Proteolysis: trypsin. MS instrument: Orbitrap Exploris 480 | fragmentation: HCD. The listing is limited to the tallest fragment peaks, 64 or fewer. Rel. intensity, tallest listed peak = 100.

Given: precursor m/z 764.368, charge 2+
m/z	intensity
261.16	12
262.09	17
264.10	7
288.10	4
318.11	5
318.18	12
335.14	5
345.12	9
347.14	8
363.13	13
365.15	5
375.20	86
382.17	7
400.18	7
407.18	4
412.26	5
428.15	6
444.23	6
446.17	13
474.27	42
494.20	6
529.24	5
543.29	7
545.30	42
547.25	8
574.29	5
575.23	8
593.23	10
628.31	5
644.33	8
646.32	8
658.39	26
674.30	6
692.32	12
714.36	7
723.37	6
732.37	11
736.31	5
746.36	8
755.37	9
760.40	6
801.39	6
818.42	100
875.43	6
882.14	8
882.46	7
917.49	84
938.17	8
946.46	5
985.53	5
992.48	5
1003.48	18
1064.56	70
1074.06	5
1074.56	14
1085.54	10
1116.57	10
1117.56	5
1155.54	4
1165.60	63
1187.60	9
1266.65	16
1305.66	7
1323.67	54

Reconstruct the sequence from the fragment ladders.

The precursor is at m/z 764.368, its charge is 2+, and its neutral mass is 1526.721 Da.

y ions read from the C-terminal end; the starting point is water plus a proton (19.018):
y2 261.16: +242.14 = a gap that could be E + L/I, or K + N
y3 318.18: +57.02 = G
y4 375.20: +57.02 = G
y5 474.27: +99.07 = V
y6 545.30: +71.03 = A
y7 658.39: +113.09 = L/I
y8 818.42: +160.03 = C(+57.02)
y9 917.49: +99.07 = V
y10 1064.56: +147.07 = F
y11 1165.60: +101.04 = T
y12 1266.65: +101.05 = T
y13 1323.67: +57.02 = G
From the final y ion to the whole peptide (MH+): 204.06 = a gap that could be G + M(+15.99)

Starting from a proton (1.007), the b series reads from the N-terminus:
b ion 262.09: +261.08 = a gap that could be C(+57.02) + T, or M(+15.99) + N
b ion 363.13: +101.04 = T

From these steps alone: [204.06 Da]GTTFVC[Carbamidomethyl]LAVGG[242.14 Da]. L = Leu or Ile.

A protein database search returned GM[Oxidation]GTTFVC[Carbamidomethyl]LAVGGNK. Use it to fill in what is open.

204.06 = GM[Oxidation] (calculated 204.057)
242.14 = NK (calculated 242.138)
The whole peptide comes to 1526.722 Da, against 1526.721 measured.

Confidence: confident
Peak assignments: y2 (261.16), b3 (262.09), y3 (318.18), a4 (335.14), b4 (363.13), y4 (375.20), b5-64 (400.18), b5-18 (446.17), y5 (474.27), y6 (545.30), b6-64 (547.25), y11-18^2 (574.29), b6-18 (593.23), b7-64 (646.32), y7 (658.39), prec-64^2 (732.37), prec-18^2 (755.37), y8-17 (801.39), y8 (818.42), y9 (917.49), y10 (1064.56), y11 (1165.60), y12 (1266.65), y13-18 (1305.66), y13 (1323.67)
Probable second peptide in the scan: GALVALGADGTLAGDAR (2+), giving b5 (412.26), y10 (946.46), y11 (1003.48), y12 (1116.57), y13 (1187.60)